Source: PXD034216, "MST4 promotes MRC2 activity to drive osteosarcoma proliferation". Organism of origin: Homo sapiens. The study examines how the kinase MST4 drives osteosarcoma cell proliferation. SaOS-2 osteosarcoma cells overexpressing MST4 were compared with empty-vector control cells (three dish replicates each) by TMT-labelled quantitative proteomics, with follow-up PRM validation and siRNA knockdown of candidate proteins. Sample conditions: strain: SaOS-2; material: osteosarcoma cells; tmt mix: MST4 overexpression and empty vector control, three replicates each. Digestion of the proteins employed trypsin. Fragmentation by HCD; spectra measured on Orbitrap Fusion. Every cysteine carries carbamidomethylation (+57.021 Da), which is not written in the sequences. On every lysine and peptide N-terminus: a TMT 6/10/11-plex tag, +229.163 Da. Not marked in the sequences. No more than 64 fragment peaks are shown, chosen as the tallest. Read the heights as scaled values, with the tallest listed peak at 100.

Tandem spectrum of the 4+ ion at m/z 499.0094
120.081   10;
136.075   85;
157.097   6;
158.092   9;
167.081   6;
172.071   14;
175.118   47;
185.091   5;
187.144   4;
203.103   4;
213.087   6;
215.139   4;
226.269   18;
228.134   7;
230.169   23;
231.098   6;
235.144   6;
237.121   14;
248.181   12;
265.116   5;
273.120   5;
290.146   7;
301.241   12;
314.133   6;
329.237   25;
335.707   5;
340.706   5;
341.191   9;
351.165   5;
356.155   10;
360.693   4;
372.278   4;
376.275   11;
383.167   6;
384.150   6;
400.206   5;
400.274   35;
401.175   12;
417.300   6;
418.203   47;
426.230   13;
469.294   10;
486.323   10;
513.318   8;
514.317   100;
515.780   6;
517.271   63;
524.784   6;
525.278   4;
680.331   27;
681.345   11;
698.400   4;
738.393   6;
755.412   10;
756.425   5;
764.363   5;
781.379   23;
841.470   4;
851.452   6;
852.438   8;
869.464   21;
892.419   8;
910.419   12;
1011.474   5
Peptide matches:
* VANPSGNLTETYVQDR [99%]
Modifications: only the fixed ones; Chemical formula: C82[13C]4H138N23[15N]O30; Calculated mass: 1992.0115 Da; Mass error: -1.5 ppm; Explained intensity: 79%; Stretches of unproven order: P4-S5, G6-N7
Assigned peaks: 175.118 y1; 290.146 y2; 418.203 y3; 517.271 y4; 680.331 y5; 781.379 y6; 910.419 y7; 1011.474 y8; 329.237 b1; 400.274 b2; 514.317 b3; 698.400 b5; 869.464 b7; 158.092 y1-NH3; 273.120 y2-NH3; 401.175 y3-NH3; 892.419 y7-H2O; 738.393 b6-NH3; 851.452 b7-H2O; 852.438 b7-NH3; 301.241 a1; 372.278 a2; 486.323 a3; 841.470 a7; 157.097 int(PS-CO); 167.081 int(PS-H2O); 172.071 int(GN); 185.091 int(PS); 187.144 int(LT-CO); 203.103 int(TE-CO); 213.087 int(TE-H2O); 215.139 int(LT); 228.134 int(NL); 231.098 int(TE); 237.121 int(TY-CO); 265.116 int(TY); 356.155 int(NPSG); 136.075 Imm-Y; 230.169 intact tag